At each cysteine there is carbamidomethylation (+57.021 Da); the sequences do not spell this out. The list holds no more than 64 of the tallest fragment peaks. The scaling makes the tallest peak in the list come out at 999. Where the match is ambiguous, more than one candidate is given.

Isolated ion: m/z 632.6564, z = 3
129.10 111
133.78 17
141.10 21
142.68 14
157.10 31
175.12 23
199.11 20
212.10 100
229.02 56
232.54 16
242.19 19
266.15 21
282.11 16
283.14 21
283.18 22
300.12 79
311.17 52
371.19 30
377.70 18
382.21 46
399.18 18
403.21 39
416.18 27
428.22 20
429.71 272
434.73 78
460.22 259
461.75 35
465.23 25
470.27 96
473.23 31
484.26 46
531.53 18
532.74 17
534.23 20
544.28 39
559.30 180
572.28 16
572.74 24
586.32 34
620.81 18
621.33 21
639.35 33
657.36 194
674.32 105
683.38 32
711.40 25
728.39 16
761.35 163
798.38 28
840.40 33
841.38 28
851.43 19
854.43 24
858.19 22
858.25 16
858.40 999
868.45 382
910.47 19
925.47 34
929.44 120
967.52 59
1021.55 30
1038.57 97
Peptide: IKTDGAAPNVAPSDVGGGGGR
Confidence: 0.99
Mods: none
Chemical formula: C78H130N26O29
Intensity explained: 81%
Cleavages seen: 13 of 20
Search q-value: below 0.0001
Neutral mass: 1894.947 Da
Fragment ions: 129.10 VG-CO internal; 157.10 VG internal; 175.12 y_1; 212.10 PN internal; 242.19 b_2; 282.11 PSD-H2O internal; 283.14 APN internal; 300.12 PSD internal; 311.17 PNV internal; 377.70 b_8++; 382.21 APNV internal; 403.21 y_5; 429.71 y_10++; 434.73 b_9++; 460.22 y_6; 465.23 y_11++; 484.26 b_10++; 559.30 y_7; 586.32 b_6; 639.35 b_7-H2O; 657.36 b_7; 674.32 y_8; 761.35 y_9; 840.40 y_10-H2O; 841.38 y_10-NH3; 851.43 b_9-NH3; 858.40 y_10; 868.45 b_9; 929.44 y_11; 967.52 b_10; 1038.57 b_11

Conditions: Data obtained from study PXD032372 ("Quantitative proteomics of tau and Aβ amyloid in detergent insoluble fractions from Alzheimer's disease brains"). Source organism: Homo sapiens. Conditions of this sample: material: frontal cortex; clinical group: Alzheimer's disease. Digest: trypsin. Fragmentation: HCD; instrument: Orbitrap Eclipse.